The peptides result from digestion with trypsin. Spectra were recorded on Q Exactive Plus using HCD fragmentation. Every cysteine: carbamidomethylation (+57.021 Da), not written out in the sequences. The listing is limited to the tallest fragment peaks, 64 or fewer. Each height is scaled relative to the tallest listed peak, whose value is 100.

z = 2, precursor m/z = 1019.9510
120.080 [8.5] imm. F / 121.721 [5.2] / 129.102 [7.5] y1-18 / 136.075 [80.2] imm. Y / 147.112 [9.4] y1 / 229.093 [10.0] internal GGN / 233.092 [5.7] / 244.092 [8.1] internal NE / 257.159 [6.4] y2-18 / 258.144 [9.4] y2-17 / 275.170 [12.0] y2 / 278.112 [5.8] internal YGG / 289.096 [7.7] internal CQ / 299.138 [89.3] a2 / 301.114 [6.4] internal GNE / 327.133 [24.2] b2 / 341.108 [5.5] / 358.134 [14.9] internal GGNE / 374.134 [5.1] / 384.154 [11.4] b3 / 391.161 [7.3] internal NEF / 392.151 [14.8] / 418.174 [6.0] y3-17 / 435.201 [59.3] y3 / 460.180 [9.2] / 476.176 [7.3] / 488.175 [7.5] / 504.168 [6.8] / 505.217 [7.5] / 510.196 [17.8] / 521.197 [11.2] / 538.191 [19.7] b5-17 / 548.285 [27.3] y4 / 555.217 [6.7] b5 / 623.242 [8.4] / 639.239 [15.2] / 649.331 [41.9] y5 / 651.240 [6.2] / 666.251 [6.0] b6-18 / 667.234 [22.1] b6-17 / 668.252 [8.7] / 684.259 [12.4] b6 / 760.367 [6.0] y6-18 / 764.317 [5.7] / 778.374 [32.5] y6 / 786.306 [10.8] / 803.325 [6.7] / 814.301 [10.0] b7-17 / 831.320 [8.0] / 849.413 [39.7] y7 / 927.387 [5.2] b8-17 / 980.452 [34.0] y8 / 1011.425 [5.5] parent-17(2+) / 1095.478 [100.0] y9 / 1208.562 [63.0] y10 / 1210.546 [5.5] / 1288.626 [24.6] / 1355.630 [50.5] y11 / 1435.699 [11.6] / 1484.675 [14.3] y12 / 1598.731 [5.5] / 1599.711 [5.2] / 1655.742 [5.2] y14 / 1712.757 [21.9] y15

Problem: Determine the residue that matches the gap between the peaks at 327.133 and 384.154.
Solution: The gap comes to 57.021. The residue that fits is glycine (G), residue mass 57.021.

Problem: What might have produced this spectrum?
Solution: YYGGNEFIDMAETLCQK
Assignment confidence: firm, 99%